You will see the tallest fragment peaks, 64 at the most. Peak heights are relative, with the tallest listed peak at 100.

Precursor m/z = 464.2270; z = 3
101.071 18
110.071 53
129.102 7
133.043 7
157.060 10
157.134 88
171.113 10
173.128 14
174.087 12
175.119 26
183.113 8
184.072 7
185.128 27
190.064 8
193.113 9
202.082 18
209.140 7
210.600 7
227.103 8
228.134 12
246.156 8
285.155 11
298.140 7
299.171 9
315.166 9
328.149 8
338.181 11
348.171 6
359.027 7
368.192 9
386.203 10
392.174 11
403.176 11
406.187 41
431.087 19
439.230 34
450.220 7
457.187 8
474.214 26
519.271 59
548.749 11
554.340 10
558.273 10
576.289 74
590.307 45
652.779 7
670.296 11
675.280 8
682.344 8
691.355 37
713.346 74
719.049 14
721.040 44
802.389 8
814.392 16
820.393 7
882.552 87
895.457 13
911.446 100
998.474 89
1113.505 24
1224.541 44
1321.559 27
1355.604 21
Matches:
#1 NC(+57.02)KAPETALC(+57.02)AR 90%
Theoretical neutral mass: 1389.6493 Da | Precursor mass error: +7.1 ppm | Backbone bonds with an ion: 9 of 11 | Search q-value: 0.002 | Protein match: Apamin (P01500) | Location: 29-40 | Peptide ends: one end was not made by the enzyme | Residues the ladder does not order: N1-K3
Annotation:
133.043 → imm C(cam)
175.119 → y_1
246.156 → y_2
298.140 → int(APE)
328.149 → int(PET)
392.174 → b_7-H2O++
403.176 → b_3
406.187 → y_3
450.220 → y_8-H2O++
457.187 → b_4-NH3
474.214 → b_4
519.271 → y_4
590.307 → y_5
691.355 → y_6
802.389 → y_7-H2O
820.393 → y_7

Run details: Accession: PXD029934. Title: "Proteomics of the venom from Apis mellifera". The sample was sourced from Apis mellifera. Crude venom squeezed from glands and reservoirs into water; reduced, alkylated, trypsin-digested, desalted on C18; nano-LC on Acclaim PepMap C18 (123 min gradient) with Q Exactive HF-X, label-free data-dependent acquisition. Conditions of this sample: material: crude venom. Cleaved with trypsin. Note that the instrument was Q Exactive HF-X.